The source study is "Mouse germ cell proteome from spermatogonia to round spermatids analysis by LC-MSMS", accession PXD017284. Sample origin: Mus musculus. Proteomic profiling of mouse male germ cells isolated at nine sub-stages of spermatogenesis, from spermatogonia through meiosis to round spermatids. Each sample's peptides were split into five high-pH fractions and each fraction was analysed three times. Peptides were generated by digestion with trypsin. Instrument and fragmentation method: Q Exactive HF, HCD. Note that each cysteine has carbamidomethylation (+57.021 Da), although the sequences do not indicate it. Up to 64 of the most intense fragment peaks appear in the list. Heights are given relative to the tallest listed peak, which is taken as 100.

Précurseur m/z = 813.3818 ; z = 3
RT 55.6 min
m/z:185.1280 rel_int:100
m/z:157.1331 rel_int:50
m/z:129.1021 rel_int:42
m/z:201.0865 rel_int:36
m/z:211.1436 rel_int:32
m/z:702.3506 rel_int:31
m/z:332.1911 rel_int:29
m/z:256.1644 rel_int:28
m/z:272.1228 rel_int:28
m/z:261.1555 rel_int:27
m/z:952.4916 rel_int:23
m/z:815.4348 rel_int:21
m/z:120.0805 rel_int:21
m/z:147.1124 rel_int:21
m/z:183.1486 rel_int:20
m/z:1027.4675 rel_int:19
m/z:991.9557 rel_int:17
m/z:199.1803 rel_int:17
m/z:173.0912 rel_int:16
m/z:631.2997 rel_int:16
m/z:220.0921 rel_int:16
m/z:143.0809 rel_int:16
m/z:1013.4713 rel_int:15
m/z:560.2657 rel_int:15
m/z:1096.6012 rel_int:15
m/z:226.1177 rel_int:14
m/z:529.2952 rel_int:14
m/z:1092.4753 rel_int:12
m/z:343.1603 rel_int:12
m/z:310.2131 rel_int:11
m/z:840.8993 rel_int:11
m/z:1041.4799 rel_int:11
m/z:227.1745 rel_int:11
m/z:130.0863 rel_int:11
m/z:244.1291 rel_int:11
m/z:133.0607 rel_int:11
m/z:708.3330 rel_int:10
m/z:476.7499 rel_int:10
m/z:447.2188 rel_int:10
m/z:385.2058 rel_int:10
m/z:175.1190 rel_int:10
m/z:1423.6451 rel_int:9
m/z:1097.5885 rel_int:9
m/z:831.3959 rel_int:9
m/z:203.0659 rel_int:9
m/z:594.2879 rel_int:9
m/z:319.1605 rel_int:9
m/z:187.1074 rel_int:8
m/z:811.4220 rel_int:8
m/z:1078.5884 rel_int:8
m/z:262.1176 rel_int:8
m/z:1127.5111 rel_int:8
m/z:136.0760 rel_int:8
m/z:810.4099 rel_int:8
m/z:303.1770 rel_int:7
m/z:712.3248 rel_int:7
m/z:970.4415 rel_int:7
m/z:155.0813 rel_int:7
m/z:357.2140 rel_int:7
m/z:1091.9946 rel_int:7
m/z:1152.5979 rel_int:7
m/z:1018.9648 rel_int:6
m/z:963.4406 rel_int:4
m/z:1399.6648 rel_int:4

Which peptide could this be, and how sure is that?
{"LAAEAGNMTRPPTDASFNFDANK": 0.99}

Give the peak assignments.
| m/z | ion |
|---|---|
| 185.1280 | b2 |
| 157.1331 | a2 |
| 129.1021 | y1-18 |
| 201.0865 | int(AE) |
| 332.1911 | y3 |
| 256.1644 | b3 |
| 272.1228 | int(AAE) |
| 261.1555 | y2 |
| 120.0805 | imm. F |
| 147.1124 | y1 |
| 1027.4675 | y19^2 |
| 991.9557 | y18^2 |
| 173.0912 | int(AE-28) |
| 143.0809 | int(AA) |
| 1013.4713 | y9 |
| 343.1603 | int(AAEA) |
| 840.8993 | y15^2 |
| 130.0863 | y1-17 |
| 244.1291 | y2-17 |
| 708.3330 | y6 |
| 447.2188 | y4 |
| 385.2058 | b4 |
| 1423.6451 | y13 |
| 594.2879 | y5 |
| 262.1176 | int(FN) |
| 1127.5111 | y21^2 |
| 712.3248 | y13^2 |
| 357.2140 | a4 |
| 1091.9946 | y20^2 |
| 1018.9648 | y19-17^2 |
| 963.4406 | y17^2 |

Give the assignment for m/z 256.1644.
The ion observed at m/z 256.1644 is b3. It represents the first 3 residues (LAA), charge 1+.

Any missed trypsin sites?
It has none.

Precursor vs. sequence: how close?
m/z calculated: 813.3850. Resulting error: -4.0 ppm.

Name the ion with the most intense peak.
That's b2 at m/z 185.1280, in other words the first 2 residues (LA), charge 1+.